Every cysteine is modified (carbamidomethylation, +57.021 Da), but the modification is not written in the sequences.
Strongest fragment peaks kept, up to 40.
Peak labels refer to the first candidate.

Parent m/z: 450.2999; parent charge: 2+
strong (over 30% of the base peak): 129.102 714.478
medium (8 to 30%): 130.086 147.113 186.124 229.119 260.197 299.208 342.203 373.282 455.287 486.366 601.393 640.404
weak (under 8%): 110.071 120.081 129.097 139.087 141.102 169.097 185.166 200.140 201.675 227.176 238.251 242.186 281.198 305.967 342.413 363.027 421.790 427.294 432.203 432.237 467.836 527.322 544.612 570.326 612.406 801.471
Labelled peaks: 147.113: y1 +K | 260.197: y2 +L | 373.282: y3 +L | 486.366: y4 +L | 601.393: y5 +D | 714.478: y6 +I | 421.790: y7^2 +K | 186.124: b2 +GK | 299.208: b3 +I | 527.322: b5 +DL | 640.404: b6 +L | 129.102: y1-H2O | 130.086: y1-NH3 | 242.186: y2-H2O | 169.097: b2-NH3 | 281.198: b3-H2O | 612.406: a6 | 227.176: int(LL) | 229.119: int(ID) | 342.203: int(IDL) | 455.287: int(IDLL)
Suggested sequence: GKIDLLLK
Conf.: 99%
Mods: none; Chemical formula: C42H78N10O11; Calculated mass: 898.5852 Da; Matched intensity: 83%; Backbone bonds with an ion: 7 of 7; Source protein: DNA repair protein RAD50, putative (PBANKA_0104600, A0A509AG48); Position in protein: 79-86; Protein's organism: Plasmodium berghei; Neutral mass: 898.585 Da

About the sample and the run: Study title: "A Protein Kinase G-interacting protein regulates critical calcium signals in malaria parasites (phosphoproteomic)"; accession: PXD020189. Derived from Plasmodium berghei ANKA. The study examines how the cGMP-dependent protein kinase PKG controls calcium signals in malaria parasites through its partner protein ICM1. Phosphoproteomic analysis in Plasmodium berghei gametocytes maps a densely phosphorylated ICM1 region whose phosphorylation depends on PKG activity. The sample: strain: ANKA. enzyme=trypsin. Spectrometer: Orbitrap Fusion Lumos.